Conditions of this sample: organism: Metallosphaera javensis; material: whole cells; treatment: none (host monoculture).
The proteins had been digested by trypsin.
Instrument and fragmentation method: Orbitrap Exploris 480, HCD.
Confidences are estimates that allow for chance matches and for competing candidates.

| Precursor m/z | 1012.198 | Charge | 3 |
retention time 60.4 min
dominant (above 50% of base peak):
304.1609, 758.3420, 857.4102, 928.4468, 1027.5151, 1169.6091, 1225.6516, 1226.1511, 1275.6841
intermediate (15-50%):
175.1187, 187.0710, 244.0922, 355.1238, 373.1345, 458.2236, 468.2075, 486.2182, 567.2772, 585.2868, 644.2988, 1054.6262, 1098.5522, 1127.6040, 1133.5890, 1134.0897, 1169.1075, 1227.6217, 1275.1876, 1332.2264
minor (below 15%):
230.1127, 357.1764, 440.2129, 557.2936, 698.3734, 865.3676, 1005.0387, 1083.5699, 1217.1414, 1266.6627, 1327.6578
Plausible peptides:
1) EGGEIVIATTRPELLGATQAVAVNPQDER, probability 99%
Explained intensity: 91% | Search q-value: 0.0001
Explained peaks: y1 = 175.1187, b2 = 187.0710, internal-TQ = 230.1127, b3 = 244.0922, y2 = 304.1609, b4-H2O = 355.1238, internal-GGEI = 357.1764, b4 = 373.1345, a5 = 458.2236, b5-H2O = 468.2075, b5 = 486.2182, a6 = 557.2936, b6-H2O = 567.2772, b6 = 585.2868, y5 = 644.2988, b7 = 698.3734, y6 = 758.3420, y7 = 857.4102, y8 = 928.4468, y9 = 1027.5151, y10 = 1098.5522, b11 = 1127.6040, y21^2 = 1133.5890, y21^2 13C = 1134.0897, y22^2 = 1169.1075, y22^2 13C = 1169.6091, y23-NH3^2 = 1217.1414, y23^2 = 1225.6516, y23^2 13C = 1226.1511, y24-NH3^2 = 1266.6627, y24^2 = 1275.1876, y24^2 13C = 1275.6841, y12 = 1327.6578